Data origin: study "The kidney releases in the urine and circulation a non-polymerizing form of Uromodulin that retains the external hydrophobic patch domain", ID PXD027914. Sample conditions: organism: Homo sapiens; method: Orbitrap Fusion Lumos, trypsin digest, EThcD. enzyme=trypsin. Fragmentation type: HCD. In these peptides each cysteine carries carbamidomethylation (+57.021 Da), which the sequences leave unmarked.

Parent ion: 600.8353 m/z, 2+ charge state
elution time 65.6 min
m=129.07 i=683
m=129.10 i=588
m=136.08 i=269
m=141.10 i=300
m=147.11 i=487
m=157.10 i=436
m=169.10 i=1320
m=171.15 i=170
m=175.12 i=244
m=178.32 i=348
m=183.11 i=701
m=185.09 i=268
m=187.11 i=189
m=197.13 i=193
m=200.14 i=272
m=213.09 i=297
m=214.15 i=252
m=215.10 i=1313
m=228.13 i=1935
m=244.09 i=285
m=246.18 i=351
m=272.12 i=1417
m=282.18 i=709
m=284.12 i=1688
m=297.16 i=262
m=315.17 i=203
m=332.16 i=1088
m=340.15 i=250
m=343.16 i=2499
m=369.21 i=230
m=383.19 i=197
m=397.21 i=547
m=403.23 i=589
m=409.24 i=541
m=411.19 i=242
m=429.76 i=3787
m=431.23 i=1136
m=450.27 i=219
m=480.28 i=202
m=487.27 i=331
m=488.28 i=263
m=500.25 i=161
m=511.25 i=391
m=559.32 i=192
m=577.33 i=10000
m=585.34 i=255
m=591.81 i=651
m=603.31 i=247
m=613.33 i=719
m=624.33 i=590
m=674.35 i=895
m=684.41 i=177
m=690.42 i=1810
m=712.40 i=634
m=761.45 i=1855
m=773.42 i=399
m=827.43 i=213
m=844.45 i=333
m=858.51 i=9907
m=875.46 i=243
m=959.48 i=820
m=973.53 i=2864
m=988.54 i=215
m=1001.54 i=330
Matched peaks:
  147.11 y1
  246.18 y2
  409.24 y3
  480.28 y4
  577.33 y5
  690.42 y6
  761.45 y7
  858.51 y8
  429.76 y8(2+)
  973.53 y9
  487.27 y9(2+)
  129.07 b2
  228.13 b3
  343.16 b4
  511.25 b6
  624.33 b7
  129.10 y1-18
  200.14 a3
  315.17 a4
  141.10 internal-PA-28
  157.10 internal-GV
  169.10 internal-PA
  185.09 internal-DP-28
  187.11 internal-VD-28
  213.09 internal-DP
  215.10 internal-VD
  272.12 internal-GVD
  282.18 internal-PAI
  284.12 internal-DPA
  332.16 internal-PAY
  383.19 internal-VDPA
  397.21 internal-DPAI
  431.23 internal-PAYV
  450.27 internal-PAIPA
  613.33 internal-PAIPAY
  136.08 immonium Y
Leading candidate: AGVDPAIPAYVK [99%]
Modifications: none
Molecular formula: C56H89N13O16
Theoretical neutral mass: 1199.6550 Da
Share of listed intensity explained: 84%
Backbone bonds with an ion: 10 of 11
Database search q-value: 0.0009
Measured neutral mass: 1199.656 Da
Termini: one end was not made by the enzyme
Order not fixed by the main ion series: A1-G2